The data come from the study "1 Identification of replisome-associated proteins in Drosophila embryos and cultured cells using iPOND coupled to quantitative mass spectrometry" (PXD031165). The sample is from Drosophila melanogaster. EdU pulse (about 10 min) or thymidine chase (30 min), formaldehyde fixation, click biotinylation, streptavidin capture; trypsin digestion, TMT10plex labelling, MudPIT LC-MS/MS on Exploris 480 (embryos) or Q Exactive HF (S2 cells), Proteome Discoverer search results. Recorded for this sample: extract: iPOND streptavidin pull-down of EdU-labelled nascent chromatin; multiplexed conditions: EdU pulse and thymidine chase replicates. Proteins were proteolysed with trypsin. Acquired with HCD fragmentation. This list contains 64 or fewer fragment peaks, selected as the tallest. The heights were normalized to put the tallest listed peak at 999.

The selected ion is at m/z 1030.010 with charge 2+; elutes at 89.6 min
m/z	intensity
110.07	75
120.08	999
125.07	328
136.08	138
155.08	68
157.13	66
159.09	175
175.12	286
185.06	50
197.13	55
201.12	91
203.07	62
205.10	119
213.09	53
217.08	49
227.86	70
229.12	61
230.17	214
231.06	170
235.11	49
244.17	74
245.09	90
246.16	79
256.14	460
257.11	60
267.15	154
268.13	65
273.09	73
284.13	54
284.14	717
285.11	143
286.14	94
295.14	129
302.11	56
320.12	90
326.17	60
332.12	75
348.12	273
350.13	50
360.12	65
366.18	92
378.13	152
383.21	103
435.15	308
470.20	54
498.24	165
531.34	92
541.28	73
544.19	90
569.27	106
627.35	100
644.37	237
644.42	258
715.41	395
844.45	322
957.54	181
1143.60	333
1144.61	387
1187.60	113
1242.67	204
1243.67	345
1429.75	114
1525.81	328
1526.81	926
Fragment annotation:
mz,ion
120.08,Imm-F
715.41,y7
1144.61,y11 iso1
1143.60,y11
1525.81,y14
844.45,y8
435.15,b4
175.12,y1
644.37,y6
1242.67,y12
957.54,y9
159.09,Imm-W
231.06,b2
498.24,internal PWVD
378.13,b3
569.27,internal PWVDA
383.21,internal VPW
627.35,y6-NH3
286.14,internal VDA
320.12,internal DFG
246.16,y2
360.12,b3-H2O
203.07,a2
350.13,a3
ID: DDFGVPWVDAIEAPTSIAR
Match probability: 99%
Not ruled out: none
Mods: none | Molecular formula: C93H139N23O30 | Cleavages seen: 12 of 18 | Observed mass: 2058.005 Da